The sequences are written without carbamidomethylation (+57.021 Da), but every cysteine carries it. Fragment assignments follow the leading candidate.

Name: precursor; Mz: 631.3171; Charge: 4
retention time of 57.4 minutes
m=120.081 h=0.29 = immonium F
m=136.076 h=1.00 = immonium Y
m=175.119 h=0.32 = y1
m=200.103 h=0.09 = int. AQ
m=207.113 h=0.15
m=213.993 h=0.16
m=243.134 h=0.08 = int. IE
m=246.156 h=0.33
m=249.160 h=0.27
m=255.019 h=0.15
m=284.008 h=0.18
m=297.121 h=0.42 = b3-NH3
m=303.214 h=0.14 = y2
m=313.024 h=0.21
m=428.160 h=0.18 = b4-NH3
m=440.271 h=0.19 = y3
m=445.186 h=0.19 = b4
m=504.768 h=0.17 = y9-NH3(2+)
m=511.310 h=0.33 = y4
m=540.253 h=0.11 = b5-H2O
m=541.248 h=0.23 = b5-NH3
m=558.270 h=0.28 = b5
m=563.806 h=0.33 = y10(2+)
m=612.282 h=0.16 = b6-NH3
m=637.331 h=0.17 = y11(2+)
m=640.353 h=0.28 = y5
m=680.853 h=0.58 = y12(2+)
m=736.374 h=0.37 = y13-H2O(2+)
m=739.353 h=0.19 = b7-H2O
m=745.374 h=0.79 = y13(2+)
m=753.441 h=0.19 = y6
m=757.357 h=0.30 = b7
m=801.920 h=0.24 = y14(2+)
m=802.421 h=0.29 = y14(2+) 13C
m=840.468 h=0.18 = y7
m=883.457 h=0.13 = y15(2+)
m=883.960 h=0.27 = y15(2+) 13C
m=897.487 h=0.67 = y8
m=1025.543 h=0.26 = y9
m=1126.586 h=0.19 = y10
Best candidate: QGQMLAQYIESFTQGSIEAHKR (confidence 99%)
Modified residues: none | Precursor mass error: +0.4 ppm | Share of listed intensity explained: 87% | Backbone bonds with an ion: 17 of 21 | Protein's organism: Homo sapiens

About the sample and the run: The biological material was derived from Homo sapiens. The method of fragmentation was HCD.